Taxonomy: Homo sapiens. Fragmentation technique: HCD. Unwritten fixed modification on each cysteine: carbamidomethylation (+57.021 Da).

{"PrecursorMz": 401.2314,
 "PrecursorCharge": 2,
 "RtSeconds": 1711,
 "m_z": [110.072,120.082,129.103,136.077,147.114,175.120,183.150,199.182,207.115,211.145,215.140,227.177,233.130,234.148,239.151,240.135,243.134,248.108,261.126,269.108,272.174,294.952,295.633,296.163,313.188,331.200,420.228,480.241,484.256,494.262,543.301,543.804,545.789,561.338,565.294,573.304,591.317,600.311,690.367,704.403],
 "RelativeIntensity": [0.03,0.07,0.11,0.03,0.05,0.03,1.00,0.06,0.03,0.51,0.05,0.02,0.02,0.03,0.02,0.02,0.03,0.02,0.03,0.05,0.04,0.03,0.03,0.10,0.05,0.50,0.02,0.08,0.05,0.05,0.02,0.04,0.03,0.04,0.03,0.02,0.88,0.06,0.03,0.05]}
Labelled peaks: 147.114 [y1] | 234.148 [y2] | 331.200 [y3] | 494.262 [y4] | 591.317 [y5] | 296.163 [y5(2+)] | 704.403 [y6] | 211.145 [b2] | 129.103 [y1-18] | 313.188 [y3-18] | 573.304 [y5-18] | 183.150 [a2] | 233.130 [int. PY-28] | 261.126 [int. PY] | 136.077 [imm. Y]
Assignment: PLPYPSK [99%]
PTMs: none
Molecular formula: C39H60N8O10
Calculated mass: 800.4432 Da
Measured neutral mass: 800.448 Da